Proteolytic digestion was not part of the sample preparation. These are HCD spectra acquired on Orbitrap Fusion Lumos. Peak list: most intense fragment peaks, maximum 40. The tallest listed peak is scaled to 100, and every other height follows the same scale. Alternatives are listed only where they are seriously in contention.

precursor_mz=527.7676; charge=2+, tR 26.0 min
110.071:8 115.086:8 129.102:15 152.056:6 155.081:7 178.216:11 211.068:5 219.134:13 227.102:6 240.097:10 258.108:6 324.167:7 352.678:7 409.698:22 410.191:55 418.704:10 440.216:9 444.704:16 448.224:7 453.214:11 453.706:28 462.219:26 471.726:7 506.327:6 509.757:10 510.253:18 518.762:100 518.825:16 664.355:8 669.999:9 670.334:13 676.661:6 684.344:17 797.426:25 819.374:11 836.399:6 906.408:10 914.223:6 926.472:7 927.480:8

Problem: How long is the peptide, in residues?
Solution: Its length is 9 residues.

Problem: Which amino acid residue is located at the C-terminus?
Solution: L/I (leucine or isoleucine).

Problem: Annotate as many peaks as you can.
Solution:
- 219.134: y2
- 684.344: y6
- 797.426: y7
- 926.472: y8
- 258.108: b2
- 664.355: b5
- 836.399: b7
- 418.704: b7++
- 462.219: b8++
- 240.097: b2-H2O
- 324.167: b5-NH3++
- 352.678: b6-NH3++
- 819.374: b7-NH3
- 409.698: b7-H2O++
- 410.191: b7-NH3++
- 906.408: b8-NH3
- 453.214: b8-H2O++
- 453.706: b8-NH3++
- 518.762: prec-H2O++
- 110.071: H immonium

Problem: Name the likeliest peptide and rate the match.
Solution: QEIRHGDSI [99%]

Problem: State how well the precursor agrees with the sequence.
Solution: Theoretical m/z = 527.7674, thus error = +0.3 ppm.

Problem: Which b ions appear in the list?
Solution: b2, b5, b7 and b8.

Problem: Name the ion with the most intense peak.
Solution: You are looking at prec-H2O++ at m/z 518.762, which corresponds to the whole peptide after loss of water.

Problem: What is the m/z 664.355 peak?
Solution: The ion b5 gives the peak at m/z 664.355; it corresponds to the first 5 residues (QEIRH), charge 1+.